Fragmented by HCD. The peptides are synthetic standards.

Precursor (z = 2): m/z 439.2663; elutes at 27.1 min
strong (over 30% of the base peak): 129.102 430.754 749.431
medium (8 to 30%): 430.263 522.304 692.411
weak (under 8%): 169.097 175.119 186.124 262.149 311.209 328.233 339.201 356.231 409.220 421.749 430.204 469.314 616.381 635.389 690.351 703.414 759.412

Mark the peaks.
y1 +R = 175.119 | y2 +S = 262.149 | y3 +F = 409.220 | y4 +L = 522.304 | y5 +I = 635.389 | y6 +G = 692.411 | y7 +G = 749.431 | b2 +KG = 186.124 | b4 +GI = 356.231 | b5 +L = 469.314 | b6 +F = 616.381 | b7 +S = 703.414 | b2-NH3 = 169.097 | b4-NH3 = 339.201 | a4 = 328.233 | precursor-H2O²⁺ = 430.263 | precursor-NH3²⁺ = 430.754

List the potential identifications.
- KGGILFSR (confidence 99%)

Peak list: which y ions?
y1, y2, y3, y4, y5, y6 and y7.

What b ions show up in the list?
b2, b4, b5, b6 and b7.

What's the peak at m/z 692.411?
Peak at m/z 692.411, assigned y6: the last 6 residues (GILFSR), charge 1+.